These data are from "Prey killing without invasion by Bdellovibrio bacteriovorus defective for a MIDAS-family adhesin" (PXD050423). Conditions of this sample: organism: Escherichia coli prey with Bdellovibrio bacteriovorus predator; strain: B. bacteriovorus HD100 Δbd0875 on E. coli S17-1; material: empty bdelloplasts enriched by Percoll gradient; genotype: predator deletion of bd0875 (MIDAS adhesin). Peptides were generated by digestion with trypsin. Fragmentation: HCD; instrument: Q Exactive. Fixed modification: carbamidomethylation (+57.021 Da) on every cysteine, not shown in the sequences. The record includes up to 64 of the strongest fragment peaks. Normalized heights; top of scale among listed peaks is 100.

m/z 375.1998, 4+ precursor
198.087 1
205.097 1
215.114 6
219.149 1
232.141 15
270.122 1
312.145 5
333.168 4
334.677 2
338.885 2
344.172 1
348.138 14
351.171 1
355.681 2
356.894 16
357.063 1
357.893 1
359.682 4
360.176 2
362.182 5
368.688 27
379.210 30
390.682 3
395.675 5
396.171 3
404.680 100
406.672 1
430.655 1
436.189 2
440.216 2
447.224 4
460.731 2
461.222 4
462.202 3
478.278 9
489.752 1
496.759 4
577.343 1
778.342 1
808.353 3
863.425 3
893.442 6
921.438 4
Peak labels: 215.114 [y2-NH3] | 232.141 [y2] | 362.182 [y3-NH3] | 379.210 [y3] | 478.278 [y4] | 577.343 [y5] | 808.353 [b8] | 893.442 [a9] | 921.438 [b9]
Match: LGGNSLLDLVVFGR + a calcium ion in place of two protons (+37.947 Da) (site open)
Certainty: 40%
Neutral mass: 1496.770 Da